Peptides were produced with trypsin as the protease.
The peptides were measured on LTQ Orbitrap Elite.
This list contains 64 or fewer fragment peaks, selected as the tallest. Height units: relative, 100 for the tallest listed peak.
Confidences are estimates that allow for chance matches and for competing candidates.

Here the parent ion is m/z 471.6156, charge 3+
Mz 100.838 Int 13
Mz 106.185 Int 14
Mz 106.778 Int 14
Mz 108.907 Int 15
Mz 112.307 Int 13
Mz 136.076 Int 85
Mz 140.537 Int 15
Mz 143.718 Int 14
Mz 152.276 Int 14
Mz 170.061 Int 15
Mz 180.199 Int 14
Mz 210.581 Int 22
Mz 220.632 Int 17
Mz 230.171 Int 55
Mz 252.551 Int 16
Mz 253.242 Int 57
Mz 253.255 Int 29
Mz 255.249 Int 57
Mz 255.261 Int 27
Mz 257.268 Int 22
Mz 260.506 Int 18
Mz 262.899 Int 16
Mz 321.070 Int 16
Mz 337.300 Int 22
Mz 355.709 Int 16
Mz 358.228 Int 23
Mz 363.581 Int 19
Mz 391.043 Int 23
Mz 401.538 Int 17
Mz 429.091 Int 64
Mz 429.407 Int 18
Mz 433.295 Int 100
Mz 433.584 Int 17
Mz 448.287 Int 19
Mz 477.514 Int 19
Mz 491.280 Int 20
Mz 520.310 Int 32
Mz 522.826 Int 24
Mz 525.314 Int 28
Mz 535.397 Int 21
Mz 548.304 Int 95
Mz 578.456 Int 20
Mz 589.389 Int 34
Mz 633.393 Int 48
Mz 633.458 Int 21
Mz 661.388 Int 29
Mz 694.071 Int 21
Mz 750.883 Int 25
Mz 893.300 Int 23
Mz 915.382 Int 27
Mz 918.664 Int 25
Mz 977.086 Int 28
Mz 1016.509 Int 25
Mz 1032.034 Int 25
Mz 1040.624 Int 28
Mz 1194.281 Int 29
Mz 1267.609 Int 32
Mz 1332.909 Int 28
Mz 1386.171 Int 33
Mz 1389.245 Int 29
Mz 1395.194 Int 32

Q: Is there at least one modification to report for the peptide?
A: Yes, it bears a TMT 6/10/11-plex tag on the N-terminus and a TMT 6/10/11-plex tag on K10.

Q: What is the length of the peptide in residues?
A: Its length is 10 residues.

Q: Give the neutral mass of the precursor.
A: Taking the proton mass 1.00728 off the m/z and then multiplying by 3 gives 1411.825 Da.

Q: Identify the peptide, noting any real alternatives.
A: [TMT6plex]-GFGGIYGVGK[TMT6plex]
How sure: 98%

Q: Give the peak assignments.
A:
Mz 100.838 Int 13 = ?
Mz 106.185 Int 14 = ?
Mz 106.778 Int 14 = ?
Mz 108.907 Int 15 = ?
Mz 112.307 Int 13 = ?
Mz 136.076 Int 85 = imm(Y)
Mz 140.537 Int 15 = ?
Mz 143.718 Int 14 = ?
Mz 152.276 Int 14 = ?
Mz 170.061 Int 15 = ?
Mz 180.199 Int 14 = ?
Mz 210.581 Int 22 = ?
Mz 220.632 Int 17 = ?
Mz 230.171 Int 55 = whole tag
Mz 252.551 Int 16 = ?
Mz 253.242 Int 57 = ?
Mz 253.255 Int 29 = ?
Mz 255.249 Int 57 = ?
Mz 255.261 Int 27 = ?
Mz 257.268 Int 22 = ?
Mz 260.506 Int 18 = ?
Mz 262.899 Int 16 = ?
Mz 321.070 Int 16 = ?
Mz 337.300 Int 22 = ?
Mz 355.709 Int 16 = ?
Mz 358.228 Int 23 = ?
Mz 363.581 Int 19 = ?
Mz 391.043 Int 23 = ?
Mz 401.538 Int 17 = ?
Mz 429.091 Int 64 = ?
Mz 429.407 Int 18 = ?
Mz 433.295 Int 100 = y_2
Mz 433.584 Int 17 = ?
Mz 448.287 Int 19 = ?
Mz 477.514 Int 19 = ?
Mz 491.280 Int 20 = b_3
Mz 520.310 Int 32 = a_4
Mz 522.826 Int 24 = ?
Mz 525.314 Int 28 = ?
Mz 535.397 Int 21 = ?
Mz 548.304 Int 95 = b_4
Mz 578.456 Int 20 = ?
Mz 589.389 Int 34 = y_4
Mz 633.393 Int 48 = a_5
Mz 633.458 Int 21 = ?
Mz 661.388 Int 29 = b_5
Mz 694.071 Int 21 = ?
Mz 750.883 Int 25 = ?
Mz 893.300 Int 23 = ?
Mz 915.382 Int 27 = ?
Mz 918.664 Int 25 = ?
Mz 977.086 Int 28 = ?
Mz 1016.509 Int 25 = ?
Mz 1032.034 Int 25 = ?
Mz 1040.624 Int 28 = ?
Mz 1194.281 Int 29 = ?
Mz 1267.609 Int 32 = ?
Mz 1332.909 Int 28 = ?
Mz 1386.171 Int 33 = ?
Mz 1389.245 Int 29 = ?
Mz 1395.194 Int 32 = ?

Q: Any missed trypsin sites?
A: No site was missed.

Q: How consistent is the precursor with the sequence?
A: The mass error is +1.4 ppm, as the calculated m/z is 471.6149.

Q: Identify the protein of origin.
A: Aminopeptidase like 1 (A0A3Q2DV42), residues 222 to 231.

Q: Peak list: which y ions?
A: y2 and y4.